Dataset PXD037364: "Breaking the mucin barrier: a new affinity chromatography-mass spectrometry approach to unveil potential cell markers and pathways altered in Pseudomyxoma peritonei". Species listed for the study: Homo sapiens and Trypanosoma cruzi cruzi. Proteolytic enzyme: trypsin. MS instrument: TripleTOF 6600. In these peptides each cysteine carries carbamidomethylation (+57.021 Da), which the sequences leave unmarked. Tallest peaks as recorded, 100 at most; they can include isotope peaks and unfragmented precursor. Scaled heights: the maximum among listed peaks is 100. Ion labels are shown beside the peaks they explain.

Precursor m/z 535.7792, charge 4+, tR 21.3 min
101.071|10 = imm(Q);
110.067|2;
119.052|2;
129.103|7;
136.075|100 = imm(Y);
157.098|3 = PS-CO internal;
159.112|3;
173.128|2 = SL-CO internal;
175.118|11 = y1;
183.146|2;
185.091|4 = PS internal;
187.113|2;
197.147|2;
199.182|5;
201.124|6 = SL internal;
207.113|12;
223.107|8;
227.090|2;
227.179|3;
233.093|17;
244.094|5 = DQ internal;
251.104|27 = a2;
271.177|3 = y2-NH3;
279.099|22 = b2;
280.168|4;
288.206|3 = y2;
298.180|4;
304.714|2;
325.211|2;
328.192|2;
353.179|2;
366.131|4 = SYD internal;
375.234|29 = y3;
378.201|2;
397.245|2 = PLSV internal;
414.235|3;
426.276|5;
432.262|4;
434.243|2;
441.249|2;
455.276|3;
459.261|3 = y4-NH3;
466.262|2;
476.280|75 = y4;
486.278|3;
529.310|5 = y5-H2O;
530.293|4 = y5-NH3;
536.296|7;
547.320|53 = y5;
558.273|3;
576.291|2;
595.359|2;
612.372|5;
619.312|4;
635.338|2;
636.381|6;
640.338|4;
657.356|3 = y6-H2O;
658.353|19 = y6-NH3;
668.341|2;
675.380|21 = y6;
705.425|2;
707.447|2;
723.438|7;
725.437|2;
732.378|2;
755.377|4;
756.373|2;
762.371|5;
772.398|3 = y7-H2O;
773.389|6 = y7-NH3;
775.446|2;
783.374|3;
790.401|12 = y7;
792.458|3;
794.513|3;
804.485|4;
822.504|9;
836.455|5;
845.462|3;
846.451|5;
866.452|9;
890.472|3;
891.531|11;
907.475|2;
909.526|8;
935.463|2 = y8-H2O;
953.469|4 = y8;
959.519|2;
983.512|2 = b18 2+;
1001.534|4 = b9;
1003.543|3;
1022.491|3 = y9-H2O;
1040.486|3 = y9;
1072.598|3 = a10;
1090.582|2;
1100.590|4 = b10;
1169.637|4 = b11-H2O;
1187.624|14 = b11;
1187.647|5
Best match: YDPSLKPLSVSYDQATSLR
How sure: 0.99
Elemental formula: C95H150N24O32
Calculated mass: 2139.0848 Da
Share of listed intensity explained: 65%
Protein match: Carbonic anhydrase 2 (CA2, P00918)
Protein positions: 40-58
Stretches of unproven order: Y1-D2, P3-S9